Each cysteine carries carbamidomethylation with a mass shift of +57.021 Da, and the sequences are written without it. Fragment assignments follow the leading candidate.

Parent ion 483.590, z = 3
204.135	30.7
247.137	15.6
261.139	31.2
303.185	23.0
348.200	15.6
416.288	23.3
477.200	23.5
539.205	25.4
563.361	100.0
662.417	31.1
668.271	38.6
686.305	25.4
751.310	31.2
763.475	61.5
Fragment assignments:
- y2, 204.135
- y4, 416.288
- y5, 563.361
- y6, 662.417
- y7, 763.475
- b6-H2O, 668.271
Peptide: QHGDTFTVFLVGK
Confidence: 90%
Chemical formula: C67H101N17O19; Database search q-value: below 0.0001; Species: Mus musculus; Neutral mass: 1447.748 Da

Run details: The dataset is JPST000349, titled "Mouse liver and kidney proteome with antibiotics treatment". Sample: Mus musculus. Digestion was done with trypsin. MS/MS acquired on TripleTOF 5600.